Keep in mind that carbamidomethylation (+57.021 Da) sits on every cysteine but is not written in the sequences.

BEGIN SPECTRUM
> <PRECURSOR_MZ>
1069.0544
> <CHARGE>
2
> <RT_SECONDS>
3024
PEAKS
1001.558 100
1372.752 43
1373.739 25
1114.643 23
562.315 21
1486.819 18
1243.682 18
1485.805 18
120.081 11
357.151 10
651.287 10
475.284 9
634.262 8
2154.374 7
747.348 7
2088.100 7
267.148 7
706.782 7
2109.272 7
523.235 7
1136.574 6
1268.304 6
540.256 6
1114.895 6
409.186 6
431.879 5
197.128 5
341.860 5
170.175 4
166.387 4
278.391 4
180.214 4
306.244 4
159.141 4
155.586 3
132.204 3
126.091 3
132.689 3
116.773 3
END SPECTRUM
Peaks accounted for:
  475.284 y(4)
  562.315 y(5)
  1001.558 y(9)
  1114.643 y(10)
  1243.682 y(11)
  1485.805 y(13)
  409.186 b(3)
  523.235 b(4)
  651.287 b(5)
  634.262 b(5)-NH3
  747.348 b(6)-NH3
  267.148 a(2)
  357.151 int NNQ
  120.081 imm(F)
  1486.819 y(13) M+1
Candidates, best first:
  FFNNQIEELPTQISSLQK selected as M+1: 0.90
PTMs: none
Theoretical neutral mass: 2135.0899 Da
Explained intensity: 61%
Cleavages seen: 8 of 17
Source protein: Ras suppressor protein 1 (RSU1, Q15404)
Residues: 70-87
Neutral mass: 2136.094 Da (M+1 peak)

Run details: This one is from Homo sapiens. Tandem mass spectra were obtained by HCD.